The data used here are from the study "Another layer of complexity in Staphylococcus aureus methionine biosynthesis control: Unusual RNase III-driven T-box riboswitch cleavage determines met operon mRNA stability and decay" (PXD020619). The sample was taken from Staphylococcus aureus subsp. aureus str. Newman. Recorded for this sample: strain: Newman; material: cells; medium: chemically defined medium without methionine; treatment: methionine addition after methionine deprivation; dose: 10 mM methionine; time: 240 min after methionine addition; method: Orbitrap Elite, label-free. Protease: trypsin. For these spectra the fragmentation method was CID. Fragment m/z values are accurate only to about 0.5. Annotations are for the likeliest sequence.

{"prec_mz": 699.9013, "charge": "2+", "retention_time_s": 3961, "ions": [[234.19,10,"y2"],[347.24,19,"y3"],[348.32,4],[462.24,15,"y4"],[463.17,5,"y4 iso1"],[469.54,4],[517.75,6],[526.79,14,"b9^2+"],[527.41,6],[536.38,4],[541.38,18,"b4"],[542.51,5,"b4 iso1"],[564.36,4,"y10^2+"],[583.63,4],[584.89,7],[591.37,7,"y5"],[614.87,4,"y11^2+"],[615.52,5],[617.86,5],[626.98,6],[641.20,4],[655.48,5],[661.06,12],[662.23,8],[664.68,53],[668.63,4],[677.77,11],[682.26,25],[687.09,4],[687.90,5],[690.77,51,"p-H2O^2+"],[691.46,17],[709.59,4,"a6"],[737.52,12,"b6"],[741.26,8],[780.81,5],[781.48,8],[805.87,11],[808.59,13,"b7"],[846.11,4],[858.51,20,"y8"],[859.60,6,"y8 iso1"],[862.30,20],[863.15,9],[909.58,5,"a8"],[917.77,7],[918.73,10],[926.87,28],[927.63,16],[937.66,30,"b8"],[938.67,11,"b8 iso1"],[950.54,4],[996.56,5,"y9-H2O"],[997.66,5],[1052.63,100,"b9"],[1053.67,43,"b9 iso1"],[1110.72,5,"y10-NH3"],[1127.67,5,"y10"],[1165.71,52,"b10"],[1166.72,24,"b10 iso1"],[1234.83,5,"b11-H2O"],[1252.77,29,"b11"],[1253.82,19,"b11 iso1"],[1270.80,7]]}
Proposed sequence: [+57.0215]-LTLRPVAEDLSK (0.85)
Formula: C61H107N17O20 | Mass error: +0.2 ppm | Backbone bonds with an ion: 9 of 11 | Measured neutral mass: 1397.788 Da | Order not fixed by the main ion series: L3-R4, P5-V6